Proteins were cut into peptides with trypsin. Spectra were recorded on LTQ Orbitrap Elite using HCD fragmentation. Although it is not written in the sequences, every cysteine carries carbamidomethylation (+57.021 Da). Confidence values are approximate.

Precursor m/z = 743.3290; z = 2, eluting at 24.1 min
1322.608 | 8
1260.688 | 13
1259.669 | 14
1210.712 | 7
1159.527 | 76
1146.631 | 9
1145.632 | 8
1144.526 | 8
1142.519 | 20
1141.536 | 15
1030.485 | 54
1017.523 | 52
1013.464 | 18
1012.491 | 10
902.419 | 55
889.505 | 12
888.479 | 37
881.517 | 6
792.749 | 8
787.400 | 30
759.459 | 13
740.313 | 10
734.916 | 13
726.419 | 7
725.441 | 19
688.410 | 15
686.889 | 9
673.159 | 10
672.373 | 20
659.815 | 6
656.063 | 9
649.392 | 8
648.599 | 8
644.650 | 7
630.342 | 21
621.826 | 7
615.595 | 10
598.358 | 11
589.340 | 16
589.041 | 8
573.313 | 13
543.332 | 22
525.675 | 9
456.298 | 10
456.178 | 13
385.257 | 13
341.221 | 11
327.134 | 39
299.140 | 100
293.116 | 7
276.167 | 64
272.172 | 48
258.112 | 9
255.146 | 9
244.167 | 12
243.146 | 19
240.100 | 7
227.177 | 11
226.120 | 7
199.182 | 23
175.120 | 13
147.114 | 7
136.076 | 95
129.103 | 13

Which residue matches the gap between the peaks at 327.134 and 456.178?
With a residue mass of 129.043, glutamate (E) matches the gap of 129.044.

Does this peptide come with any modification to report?
No modifications to list.

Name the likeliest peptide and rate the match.
YYEQDDESALPR - 99%

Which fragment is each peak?
175.12  y1
272.17  y2
385.26  y3
456.30  y4
543.33  y5
672.37  y6
787.40  y7
902.42  y8
1030.49  y9
1159.53  y10
1322.61  y11
327.13  b2
456.18  b3
255.15  y2-17
1012.49  y9-18
1013.46  y9-17
1141.54  y10-18
1142.52  y10-17
299.14  a2
240.10  int. EQ-18
258.11  int. EQ
293.12  int. YE
136.08  imm. Y